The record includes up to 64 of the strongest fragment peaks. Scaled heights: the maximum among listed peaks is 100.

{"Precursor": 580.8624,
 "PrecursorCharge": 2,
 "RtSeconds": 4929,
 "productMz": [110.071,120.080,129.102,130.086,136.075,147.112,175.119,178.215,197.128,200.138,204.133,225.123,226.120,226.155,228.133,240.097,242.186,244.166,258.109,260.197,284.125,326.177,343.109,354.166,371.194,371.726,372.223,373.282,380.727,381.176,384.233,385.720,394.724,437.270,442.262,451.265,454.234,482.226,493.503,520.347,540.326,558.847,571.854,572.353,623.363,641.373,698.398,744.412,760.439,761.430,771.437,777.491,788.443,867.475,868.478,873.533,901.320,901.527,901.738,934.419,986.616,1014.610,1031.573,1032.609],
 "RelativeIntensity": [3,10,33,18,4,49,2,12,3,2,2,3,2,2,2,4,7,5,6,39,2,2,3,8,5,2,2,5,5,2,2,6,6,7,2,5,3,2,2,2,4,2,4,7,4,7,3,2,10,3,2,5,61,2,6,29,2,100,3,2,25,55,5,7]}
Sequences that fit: {"GGLRGVTFLLK": "99%"}
Elemental formula: C54H93N15O13
Error: +2.2 ppm
Bond coverage: 7 of 10
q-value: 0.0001
Observed mass: 1159.710 Da
Order not shown by the fragments: G1-L3, G5-V6
Annotation: 901.527 b9 | 788.443 b8 | 1014.610 b10 | 147.112 y1 | 260.197 y2 | 129.102 y1-H2O | 873.533 a9 | 986.616 a10 | 130.086 y1-NH3 | 120.080 F immonium | 641.373 b7 | 242.186 y2-H2O | 572.353 prec-NH3 2+ | 385.720 b8-H2O 2+ | 394.724 b8 2+ | 451.265 b9 2+ | 373.282 y3 | 777.491 y7 | 571.854 prec-H2O 2+ | 540.326 b6 | 623.363 b7-H2O | 520.347 y4 | 200.138 a3 | 442.262 b9-H2O 2+ | 384.233 b4 | 228.133 b3

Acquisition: Organism: Macaca mulatta. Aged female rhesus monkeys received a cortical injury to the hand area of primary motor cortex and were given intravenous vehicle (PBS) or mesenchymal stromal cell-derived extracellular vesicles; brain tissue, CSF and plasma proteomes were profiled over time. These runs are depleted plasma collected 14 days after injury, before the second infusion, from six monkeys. Sample conditions: material: depleted plasma; health: cortical injury of primary motor cortex; time: 14 days after injury (before second infusion). Protein digestion was performed with trypsin. The spectra come from Orbitrap Fusion Lumos, and fragmentation was by HCD.